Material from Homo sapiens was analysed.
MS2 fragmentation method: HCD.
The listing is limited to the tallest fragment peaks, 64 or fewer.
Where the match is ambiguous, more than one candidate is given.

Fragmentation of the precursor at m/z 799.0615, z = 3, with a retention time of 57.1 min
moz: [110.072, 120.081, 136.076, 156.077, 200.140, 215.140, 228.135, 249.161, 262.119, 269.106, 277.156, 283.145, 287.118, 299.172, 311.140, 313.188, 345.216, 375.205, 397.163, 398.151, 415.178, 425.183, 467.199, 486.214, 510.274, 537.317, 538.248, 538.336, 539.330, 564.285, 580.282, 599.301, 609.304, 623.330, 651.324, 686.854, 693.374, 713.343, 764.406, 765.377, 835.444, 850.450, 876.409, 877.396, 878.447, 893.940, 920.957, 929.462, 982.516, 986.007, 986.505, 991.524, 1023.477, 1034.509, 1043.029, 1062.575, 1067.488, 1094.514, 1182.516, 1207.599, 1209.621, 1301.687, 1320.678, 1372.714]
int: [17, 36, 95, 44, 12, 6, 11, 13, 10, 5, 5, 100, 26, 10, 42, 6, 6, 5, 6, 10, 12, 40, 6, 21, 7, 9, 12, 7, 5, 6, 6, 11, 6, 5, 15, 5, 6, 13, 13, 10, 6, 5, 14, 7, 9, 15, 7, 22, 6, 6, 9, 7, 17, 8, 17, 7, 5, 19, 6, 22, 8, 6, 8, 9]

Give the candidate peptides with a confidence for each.
YFNLASQGGHILAFYNLAQMH
Certainty: 99%

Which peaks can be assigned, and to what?
y1 at 156.077 | y2 at 287.118 | y3 at 415.178 | y4 at 486.214 | y5 at 599.301 | y6 at 713.343 | y7 at 876.409 | y8 at 1023.477 | y9 at 1094.514 | y10 at 1207.599 | y11 at 1320.678 | y16++ at 893.940 | y17++ at 929.462 | y18++ at 986.007 | y19++ at 1043.029 | b2 at 311.140 | b3 at 425.183 | b5 at 609.304 | b10++ at 538.248 | b12 at 1301.687 | b13 at 1372.714 | b13++ at 686.854 | y2-H2O at 269.106 | y3-NH3 at 398.151 | y17-NH3++ at 920.957 | y19-NH3++ at 1034.509 | a2 at 283.145 | internal-NL-CO at 200.140 | internal-NL at 228.135 | internal-FN at 262.119 | internal-NLA at 299.172 | internal-LAQ at 313.188 | internal-FNL at 375.205 | immonium H at 110.072 | immonium F at 120.081 | immonium Y at 136.076 | y18++ M+1 at 986.505

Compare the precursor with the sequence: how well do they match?
The error is +2.0 ppm relative to the theoretical m/z of 799.0599.

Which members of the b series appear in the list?
b2, b3, b5, b10, b12 and b13.